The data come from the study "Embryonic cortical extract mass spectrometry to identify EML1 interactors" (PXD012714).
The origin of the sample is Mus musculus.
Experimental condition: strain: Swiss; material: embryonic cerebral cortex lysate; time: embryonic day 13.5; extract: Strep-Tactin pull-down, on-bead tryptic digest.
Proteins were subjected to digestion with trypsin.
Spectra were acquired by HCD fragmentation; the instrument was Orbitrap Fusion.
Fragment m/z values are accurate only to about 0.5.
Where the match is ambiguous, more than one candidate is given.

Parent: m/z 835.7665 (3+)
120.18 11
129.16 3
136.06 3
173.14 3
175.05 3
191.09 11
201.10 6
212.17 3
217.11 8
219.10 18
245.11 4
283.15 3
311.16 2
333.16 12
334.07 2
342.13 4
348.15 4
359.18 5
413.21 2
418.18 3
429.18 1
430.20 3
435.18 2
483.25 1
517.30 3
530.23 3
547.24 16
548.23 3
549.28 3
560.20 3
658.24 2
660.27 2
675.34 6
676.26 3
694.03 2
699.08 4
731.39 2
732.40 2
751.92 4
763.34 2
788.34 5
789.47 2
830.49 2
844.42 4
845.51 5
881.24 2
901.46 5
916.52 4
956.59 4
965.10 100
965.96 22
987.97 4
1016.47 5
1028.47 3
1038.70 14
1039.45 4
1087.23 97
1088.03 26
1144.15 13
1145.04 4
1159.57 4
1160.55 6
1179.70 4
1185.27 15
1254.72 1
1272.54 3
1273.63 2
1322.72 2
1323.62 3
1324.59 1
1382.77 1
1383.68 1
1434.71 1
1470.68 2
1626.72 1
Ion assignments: 175.05 [y(1) +R], 547.24 [y(5)], 675.34 [y(6) +Q], 901.46 [y(8) +II], 1016.47 [y(9) +D], 1434.71 [y(13)], 845.51 [y(15)²⁺ +VR], 965.10 [y(18)²⁺ +PAA], 1038.70 [y(19)²⁺ +F], 1087.23 [y(20)²⁺ +P], 1144.15 [y(21)²⁺ +N], 1179.70 [y(22)²⁺ +A], 219.10 [b(2) +FA], 333.16 [b(3) +N], 430.20 [b(4) +P], 1028.47 [b(19)²⁺], 530.23 [y(5)-NH3], 658.24 [y(6)-NH3], 201.10 [b(2)-H2O], 413.21 [b(4)-NH3], 560.20 [b(5)-NH3], 191.09 [a(2)], 120.18 [imm(F)], 548.23 [y(5) iso1], 676.26 [y(6) iso1]
Top candidate: FANPFPAAVRGFVDDIIQPSSTR - 0.99
PTMs: none | Formula: C114H173N31O33 | Precursor error: -1.4 ppm | Share of listed intensity explained: 63% | Backbone bonds with an ion: 13 of 22 | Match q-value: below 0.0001 | Organism: Mus musculus | Residues whose order the peaks leave open: P6-A8, V9-R10, G11-D14, S20-T22